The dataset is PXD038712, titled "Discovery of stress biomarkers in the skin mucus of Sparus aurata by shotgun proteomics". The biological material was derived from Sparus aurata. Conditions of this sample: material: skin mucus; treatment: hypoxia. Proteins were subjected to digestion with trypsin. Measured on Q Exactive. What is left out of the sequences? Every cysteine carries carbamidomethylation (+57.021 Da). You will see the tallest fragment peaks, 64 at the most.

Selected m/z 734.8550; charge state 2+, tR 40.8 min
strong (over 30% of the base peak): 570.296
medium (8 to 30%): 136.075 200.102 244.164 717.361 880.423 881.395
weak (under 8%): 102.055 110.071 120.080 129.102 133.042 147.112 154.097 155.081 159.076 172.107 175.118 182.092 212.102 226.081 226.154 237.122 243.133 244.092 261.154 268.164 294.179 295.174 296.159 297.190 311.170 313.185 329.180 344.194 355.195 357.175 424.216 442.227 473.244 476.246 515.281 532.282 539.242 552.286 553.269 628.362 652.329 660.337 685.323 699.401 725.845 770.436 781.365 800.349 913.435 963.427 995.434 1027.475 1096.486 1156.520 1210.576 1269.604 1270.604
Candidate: QAIENLDDPPNSR
Confidence: 99%
Molecular formula: C60H97N19O24
Bonds covered: 9 of 12
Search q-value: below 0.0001
Protein's organism: Sparus aurata
Precursor neutral mass: 1467.695 Da
What each peak is:
ion	m/z
y5	570.296
b2	200.102
b8-H2O	881.395
a2	172.107
b3	313.185
b2-H2O	182.092
y1	175.118
y9	1027.475
b3-NH3	296.159
y10	1156.520
parent-H2O^2+	725.845
y5-NH3	553.269
y4	473.244
y7	800.349
b6-NH3	652.329
b5-NH3	539.242
immonium E	102.055
b3-H2O	295.174
y6	685.323
y8	913.435
b4-H2O	424.216
b4	442.227
int. IEN	357.175
int. IE	243.133
y5-H2O	552.286
y11 isotope	1270.604
y11	1269.604
int. PN	212.102
int. EN-H2O	226.081
int. EN	244.092